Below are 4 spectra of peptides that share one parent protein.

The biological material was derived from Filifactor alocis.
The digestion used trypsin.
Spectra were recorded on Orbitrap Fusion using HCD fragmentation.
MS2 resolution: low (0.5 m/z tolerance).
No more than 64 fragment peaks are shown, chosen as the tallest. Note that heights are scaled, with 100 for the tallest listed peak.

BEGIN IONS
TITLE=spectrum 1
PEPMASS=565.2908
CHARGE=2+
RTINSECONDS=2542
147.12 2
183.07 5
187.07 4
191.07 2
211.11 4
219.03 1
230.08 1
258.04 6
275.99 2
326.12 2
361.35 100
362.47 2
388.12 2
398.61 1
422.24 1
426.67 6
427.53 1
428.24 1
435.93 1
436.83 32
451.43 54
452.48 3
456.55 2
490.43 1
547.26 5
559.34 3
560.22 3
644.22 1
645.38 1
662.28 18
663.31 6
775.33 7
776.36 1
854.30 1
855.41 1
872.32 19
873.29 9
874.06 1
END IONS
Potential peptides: {"AGEPLDGTIEK": 0.99}
Annotation: 147.12 -> y1 | 275.99 -> y2 | 436.83 -> y8(2+) | 547.26 -> y5 | 662.28 -> y6 | 663.31 -> y6 isotope | 775.33 -> y7 | 776.36 -> y7 isotope | 872.32 -> y8 | 873.29 -> y8 isotope

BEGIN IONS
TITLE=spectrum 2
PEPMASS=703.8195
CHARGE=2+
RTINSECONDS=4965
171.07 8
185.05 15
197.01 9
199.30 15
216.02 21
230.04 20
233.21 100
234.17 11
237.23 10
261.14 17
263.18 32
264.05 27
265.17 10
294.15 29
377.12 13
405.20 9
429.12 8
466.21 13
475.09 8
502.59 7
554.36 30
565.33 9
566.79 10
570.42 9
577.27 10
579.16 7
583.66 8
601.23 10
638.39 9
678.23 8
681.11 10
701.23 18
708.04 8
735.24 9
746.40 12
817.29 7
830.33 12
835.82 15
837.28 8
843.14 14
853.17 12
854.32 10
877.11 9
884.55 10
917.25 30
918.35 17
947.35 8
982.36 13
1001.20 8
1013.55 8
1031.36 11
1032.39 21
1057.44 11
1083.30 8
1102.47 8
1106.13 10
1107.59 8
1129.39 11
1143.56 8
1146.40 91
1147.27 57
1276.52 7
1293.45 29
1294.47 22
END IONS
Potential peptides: {"IFDNSEFMEFK": 0.99}
Annotation: 233.21 -> a2 | 261.14 -> b2 | 294.15 -> y2 | 405.20 -> y3-H2O | 554.36 -> y4 | 577.27 -> b5 | 678.23 -> a6 | 701.23 -> y5 | 830.33 -> y6 | 853.17 -> b7 | 917.25 -> y7 | 918.35 -> y7 isotope | 1013.55 -> y8-H2O | 1031.36 -> y8 | 1129.39 -> y9-NH3 | 1146.40 -> y9 | 1147.27 -> y9 isotope | 1276.52 -> y10-NH3 | 1293.45 -> y10 | 1294.47 -> y10 isotope

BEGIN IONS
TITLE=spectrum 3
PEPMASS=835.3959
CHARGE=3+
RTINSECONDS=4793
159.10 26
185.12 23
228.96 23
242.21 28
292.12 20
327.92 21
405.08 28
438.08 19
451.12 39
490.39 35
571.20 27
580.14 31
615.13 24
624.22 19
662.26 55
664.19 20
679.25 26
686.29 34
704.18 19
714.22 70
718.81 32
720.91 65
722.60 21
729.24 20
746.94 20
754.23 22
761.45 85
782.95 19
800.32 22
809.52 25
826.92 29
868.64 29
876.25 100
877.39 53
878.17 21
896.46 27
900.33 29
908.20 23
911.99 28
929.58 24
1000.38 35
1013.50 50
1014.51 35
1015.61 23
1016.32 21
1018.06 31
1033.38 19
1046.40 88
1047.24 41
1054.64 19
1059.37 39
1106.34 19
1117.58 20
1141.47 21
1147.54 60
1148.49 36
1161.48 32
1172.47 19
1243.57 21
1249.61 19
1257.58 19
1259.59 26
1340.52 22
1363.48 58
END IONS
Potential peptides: {"DRVPM[+15.9949]VWIQDTTGIDVGDDAER": 0.99}
Annotation: 159.10 -> immonium W | 451.12 -> b7(2+) or b4-NH3 | 490.39 -> y4 | 571.20 -> b9(2+) | 615.13 -> b5 | 662.26 -> y6 | 679.25 -> b11(2+) | 714.22 -> b6 | 720.91 -> b12-H2O(2+) | 761.45 -> y7 | 876.25 -> y8 | 877.39 -> y8 isotope | 900.33 -> b7 | 1013.50 -> b8 | 1014.51 -> b8 isotope | 1046.40 -> y10 | 1047.24 -> y10 isotope | 1141.47 -> b9 | 1147.54 -> y11 | 1148.49 -> y11 isotope | 1363.48 -> y13

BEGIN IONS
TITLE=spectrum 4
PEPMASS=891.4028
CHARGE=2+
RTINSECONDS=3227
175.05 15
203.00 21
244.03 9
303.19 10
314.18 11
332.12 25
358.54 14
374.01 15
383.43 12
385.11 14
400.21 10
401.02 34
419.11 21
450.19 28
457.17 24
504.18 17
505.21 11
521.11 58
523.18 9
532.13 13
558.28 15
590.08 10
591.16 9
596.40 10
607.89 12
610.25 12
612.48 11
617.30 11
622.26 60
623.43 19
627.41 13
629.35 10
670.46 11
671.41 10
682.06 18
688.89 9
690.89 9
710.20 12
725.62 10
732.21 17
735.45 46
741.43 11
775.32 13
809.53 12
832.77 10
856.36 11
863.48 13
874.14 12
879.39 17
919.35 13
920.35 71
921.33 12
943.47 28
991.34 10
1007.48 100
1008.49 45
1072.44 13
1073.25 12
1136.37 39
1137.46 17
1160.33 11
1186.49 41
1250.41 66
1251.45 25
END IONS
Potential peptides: {"SDESLNESGQLTAM[+15.9949]QR": 0.99}
Annotation: 175.05 -> y1 or a2 | 203.00 -> b2 | 303.19 -> y2 | 332.12 -> b3 | 401.02 -> b4-H2O | 419.11 -> b4 | 450.19 -> y3 | 521.11 -> y4 | 532.13 -> b5 | 622.26 -> y5 | 623.43 -> y5 isotope | 735.45 -> y6 | 775.32 -> b7 | 863.48 -> y7 | 919.35 -> b9 | 920.35 -> y8 | 921.33 -> y8 isotope | 1007.48 -> y9 | 1008.49 -> y9 isotope | 1136.37 -> y10 | 1137.46 -> y10 isotope | 1160.33 -> b11 | 1250.41 -> y11 | 1251.45 -> y11 isotope

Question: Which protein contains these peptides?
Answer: Glutaconyl-CoA decarboxylase subunit alpha (gcdA, D6GTN3).

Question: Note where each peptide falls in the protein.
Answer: SDESLNESGQLTAMQR (51-66), IFDNSEFMEFK (330-340), DRVPMVWIQDTTGIDVGDDAER (404-425), AGEPLDGTIEK (505-515).

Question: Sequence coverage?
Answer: Sequence coverage is 10% (60 of 585 residues).